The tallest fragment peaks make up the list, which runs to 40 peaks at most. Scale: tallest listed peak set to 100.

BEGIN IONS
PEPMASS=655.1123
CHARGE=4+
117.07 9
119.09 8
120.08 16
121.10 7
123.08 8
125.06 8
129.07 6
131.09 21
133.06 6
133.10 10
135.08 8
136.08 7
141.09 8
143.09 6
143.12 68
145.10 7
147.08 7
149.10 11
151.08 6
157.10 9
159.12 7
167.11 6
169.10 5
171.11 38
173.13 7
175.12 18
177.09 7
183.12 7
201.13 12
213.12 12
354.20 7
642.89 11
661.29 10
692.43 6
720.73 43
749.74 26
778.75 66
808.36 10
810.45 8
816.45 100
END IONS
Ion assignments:
m/z 175.12: y1 +R
m/z 642.89: y12^2+
m/z 692.43: y13^2+ +V
m/z 720.73: y20^3+
m/z 749.74: y21^3+ +S
m/z 778.75: y22^3+ +S
m/z 816.45: y23^3+ +L
m/z 171.11: b2 +AV
m/z 143.12: a2
m/z 173.13: internal LS-CO
m/z 201.13: internal LS
Best candidate: AVLSSPAVTEQEVAQVASAILSLRR + a sodium ion in place of a proton (+21.982 Da) (site open)
Est. probability: 0.40

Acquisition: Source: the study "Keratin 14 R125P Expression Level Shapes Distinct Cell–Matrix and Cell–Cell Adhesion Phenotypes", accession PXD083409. Source organism: Homo sapiens. Sample details: material: integrin adhesion complexes from keratinocytes; time: 72 h culture; extract: DTBP-crosslinked integrin adhesion complex isolation, in-gel trypsin digestion. The proteins were cleaved with trypsin. Data were collected on Q Exactive HF.